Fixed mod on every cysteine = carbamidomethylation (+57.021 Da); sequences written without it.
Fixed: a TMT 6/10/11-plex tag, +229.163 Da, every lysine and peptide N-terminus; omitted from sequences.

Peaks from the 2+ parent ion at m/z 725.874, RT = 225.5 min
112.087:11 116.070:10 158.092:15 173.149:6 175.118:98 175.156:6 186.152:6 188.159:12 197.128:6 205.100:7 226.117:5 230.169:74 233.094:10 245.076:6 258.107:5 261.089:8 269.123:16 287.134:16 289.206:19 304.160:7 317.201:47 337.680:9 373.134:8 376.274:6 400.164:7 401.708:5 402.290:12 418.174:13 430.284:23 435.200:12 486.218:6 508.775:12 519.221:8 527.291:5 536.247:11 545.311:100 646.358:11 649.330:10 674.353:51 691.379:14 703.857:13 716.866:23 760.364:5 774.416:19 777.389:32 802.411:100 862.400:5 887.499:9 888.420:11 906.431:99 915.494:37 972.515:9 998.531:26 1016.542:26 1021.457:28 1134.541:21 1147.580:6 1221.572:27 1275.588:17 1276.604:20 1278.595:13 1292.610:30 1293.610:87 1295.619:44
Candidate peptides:
- SIDEQLTMER: 0.99
Modified residues: only the fixed ones
Calculated monoisotopic mass: 1449.7336 Da
Intensity explained: 72%
Bond coverage: 9 of 9
Protein's organism: Chlamydomonas reinhardtii
Order taken from the database: none
Assignments: Imm-R-NH3 112.09; y1-NH3 158.09; y1 175.12; int. TM-CO 205.10; cleaved tag 230.17; int. TM 233.09; int. DE 245.08; int. EQ 258.11; int. ME 261.09; y2-NH3 287.13; a1 289.21; y2 304.16; b1 317.20; int. DEQ 373.13; a2 402.29; y3-NH3 418.17; b2 430.28; y3 435.20; int. IDEQ 486.22; y4-NH3 519.22; y4 536.25; b3 545.31; a4 646.36; y5 649.33; b4 674.35; p-H2O++ 716.87; y6-NH3 760.36; a5 774.42; y6 777.39; b5 802.41; a6 887.50; y7-H2O 888.42; y7 906.43; b6 915.49; b7-H2O 998.53; b7 1016.54; y8 1021.46; y9 1134.54; b8 1147.58

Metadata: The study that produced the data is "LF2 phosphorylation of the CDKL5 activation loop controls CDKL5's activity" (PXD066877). This one is from Chlamydomonas reinhardtii. Recorded for this sample: method: TMT 6-plex, Q Exactive Plus. The digestion used trypsin. Tandem mass spectra were obtained by HCD.